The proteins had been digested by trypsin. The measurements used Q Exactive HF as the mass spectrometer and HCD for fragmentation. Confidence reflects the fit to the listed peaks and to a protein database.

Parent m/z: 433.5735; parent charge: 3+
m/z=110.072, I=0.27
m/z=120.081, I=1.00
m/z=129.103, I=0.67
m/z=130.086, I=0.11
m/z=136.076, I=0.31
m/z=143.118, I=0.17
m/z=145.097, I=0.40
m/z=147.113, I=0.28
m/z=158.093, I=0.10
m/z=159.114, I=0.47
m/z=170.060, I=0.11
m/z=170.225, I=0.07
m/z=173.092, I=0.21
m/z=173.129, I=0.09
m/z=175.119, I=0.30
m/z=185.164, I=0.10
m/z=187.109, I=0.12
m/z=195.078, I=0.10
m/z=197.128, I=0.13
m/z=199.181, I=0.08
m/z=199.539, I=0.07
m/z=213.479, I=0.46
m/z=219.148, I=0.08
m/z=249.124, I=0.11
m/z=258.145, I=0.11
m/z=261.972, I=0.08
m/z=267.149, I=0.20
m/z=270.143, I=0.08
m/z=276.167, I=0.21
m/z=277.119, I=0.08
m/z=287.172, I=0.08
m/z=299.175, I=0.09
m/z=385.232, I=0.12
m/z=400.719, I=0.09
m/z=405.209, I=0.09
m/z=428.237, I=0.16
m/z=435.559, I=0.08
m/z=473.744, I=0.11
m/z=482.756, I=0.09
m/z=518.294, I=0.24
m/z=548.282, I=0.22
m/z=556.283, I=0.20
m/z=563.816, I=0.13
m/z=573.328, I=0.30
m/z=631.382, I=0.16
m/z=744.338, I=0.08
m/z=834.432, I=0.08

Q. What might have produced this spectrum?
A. TATGLSHIIETR
Confidence in the match: 0.99

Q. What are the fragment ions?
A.
Imm-H 110.072
a2 145.097
y1-NH3 158.093
b2 173.092
y1 175.119
int(GLS) 258.145
y2 276.167
y3 405.209
y7 2+ 428.237
y4 518.294
y10 2+ 563.816
y5 631.382

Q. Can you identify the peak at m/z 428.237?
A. Assignment for m/z 428.237: y7 2+, i.e. the last 7 residues (SHIIETR), charge 2+.